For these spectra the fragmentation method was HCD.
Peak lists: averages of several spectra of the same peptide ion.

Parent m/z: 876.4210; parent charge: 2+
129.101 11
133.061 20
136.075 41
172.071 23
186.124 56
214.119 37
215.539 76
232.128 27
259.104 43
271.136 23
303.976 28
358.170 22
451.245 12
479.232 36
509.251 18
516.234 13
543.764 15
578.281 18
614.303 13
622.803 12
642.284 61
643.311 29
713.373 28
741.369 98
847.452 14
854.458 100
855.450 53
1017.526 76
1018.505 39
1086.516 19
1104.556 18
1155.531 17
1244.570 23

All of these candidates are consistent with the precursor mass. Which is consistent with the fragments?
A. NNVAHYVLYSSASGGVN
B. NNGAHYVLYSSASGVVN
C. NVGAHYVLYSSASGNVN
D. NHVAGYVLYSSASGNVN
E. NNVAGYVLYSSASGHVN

Candidate C.

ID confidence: very strong
Labelled peaks: 133.061: y1 | 136.075: immonium Y | 172.071: int. GN | 186.124: a2 | 214.119: b2 | 232.128: y2 | 259.104: int. SGN | 271.136: b3 | 358.170: int. SGNV | 451.245: a5 | 479.232: b5 | 509.251: b9^2 | 543.764: b10-H2O^2 | 614.303: a6 | 622.803: b12-H2O^2 | 642.284: b6 | 713.373: a7 | 741.369: b7 | 854.458: b8 | 855.450: b8+i | 1017.526: b9 | 1086.516: b10-H2O | 1104.556: b10 | 1244.570: b12-H2O